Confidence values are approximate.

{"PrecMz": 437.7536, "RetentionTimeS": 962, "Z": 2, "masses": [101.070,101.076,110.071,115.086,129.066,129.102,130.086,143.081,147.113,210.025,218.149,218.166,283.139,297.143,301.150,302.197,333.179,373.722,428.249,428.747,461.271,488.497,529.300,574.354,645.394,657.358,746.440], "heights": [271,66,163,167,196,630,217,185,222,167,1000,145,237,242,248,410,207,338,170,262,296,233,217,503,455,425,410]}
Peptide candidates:
#1 GATAIKDAK	99%
Molecular formula: C37H67N11O13; Error: +0.8 ppm; Share of listed intensity explained: 75%; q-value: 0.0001; Source protein: Phosphoglycerate mutase 2 (Pgam2, O70250); Residues: 41-49; Observed mass: 873.493 Da; Residues whose order the peaks leave open: G1-A2
Assigned peaks: 101.07 -> a2, 129.07 -> b2, 129.10 -> y1-H2O, 130.09 -> y1-NH3, 147.11 -> y1, 218.15 -> y2, 283.14 -> b4-H2O, 301.15 -> b4, 333.18 -> y3, 373.72 -> y7++, 428.25 -> int AIKD, 428.75 -> prec-H2O++, 461.27 -> y4, 574.35 -> y5, 645.39 -> y6, 657.36 -> b7, 746.44 -> y7

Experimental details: The sample material stems from Mus musculus. The proteins underwent trypsin digestion. These are HCD spectra acquired on Orbitrap Fusion Lumos.